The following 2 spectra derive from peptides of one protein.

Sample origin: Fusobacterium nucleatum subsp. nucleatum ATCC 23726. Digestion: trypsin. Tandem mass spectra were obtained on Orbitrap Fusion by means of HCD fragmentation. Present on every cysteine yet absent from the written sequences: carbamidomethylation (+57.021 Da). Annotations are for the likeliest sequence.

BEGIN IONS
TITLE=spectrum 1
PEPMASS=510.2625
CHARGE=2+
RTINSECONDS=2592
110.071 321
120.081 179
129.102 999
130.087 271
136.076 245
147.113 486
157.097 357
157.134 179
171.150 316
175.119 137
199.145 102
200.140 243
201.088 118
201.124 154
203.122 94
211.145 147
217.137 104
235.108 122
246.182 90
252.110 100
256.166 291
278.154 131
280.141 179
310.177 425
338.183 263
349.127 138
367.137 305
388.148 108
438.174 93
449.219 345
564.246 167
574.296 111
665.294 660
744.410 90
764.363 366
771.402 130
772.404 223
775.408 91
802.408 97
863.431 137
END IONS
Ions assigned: 147.113 (y1 +K), 278.154 (y2 +M), 449.219 (y4 +GN), 564.246 (y5 +N[+0.9840]), 665.294 (y6 +T), 764.363 (y7 +V), 863.431 (y8 +V), 157.097 (b2 +GV), 256.166 (b3 +V), 130.087 (y1-NH3), 129.102 (a2), 171.150 (internal VV-CO), 199.145 (internal VV), 201.124 (internal VT), 388.148 (internal TN[+0.9840]GN)
Call: GVVVTN[+0.9840]GNMK
Conf.: 0.98

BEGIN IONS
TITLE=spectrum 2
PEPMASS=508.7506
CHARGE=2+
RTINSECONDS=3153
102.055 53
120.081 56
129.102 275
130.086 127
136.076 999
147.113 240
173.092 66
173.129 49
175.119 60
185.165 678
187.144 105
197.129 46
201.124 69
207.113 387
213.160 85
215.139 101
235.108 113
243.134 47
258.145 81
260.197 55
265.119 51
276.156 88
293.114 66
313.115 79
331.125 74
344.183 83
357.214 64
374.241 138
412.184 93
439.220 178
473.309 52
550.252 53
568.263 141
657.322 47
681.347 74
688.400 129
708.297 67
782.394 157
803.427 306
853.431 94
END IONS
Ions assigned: 147.113 (y1 +K), 276.156 (y2 +E), 439.220 (y3 +Y), 568.263 (y4 +E), 681.347 (y5 +L), 782.394 (y6 +T), 853.431 (y7 +A), 235.108 (b2 +YA), 129.102 (y1-H2O), 130.086 (y1-NH3), 258.145 (y2-H2O), 550.252 (y4-H2O), 207.113 (a2), 173.092 (internal AT), 187.144 (internal TL-CO), 197.129 (internal TL-H2O), 215.139 (internal TL), 243.134 (internal LE), 265.119 (internal EY-CO), 293.114 (internal EY), 344.183 (internal TLE), 102.055 (immonium E), 136.076 (immonium Y)
Call: YATLEYEK
Conf.: 0.99

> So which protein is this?
Organic solvent tolerance protein OstA (HMPREF0397_0253, D5RAL8).

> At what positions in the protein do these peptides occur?
GVVVTNGNMK (46-55), YATLEYEK (930-937).

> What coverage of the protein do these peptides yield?
They cover 18 of 1168 residues (2%).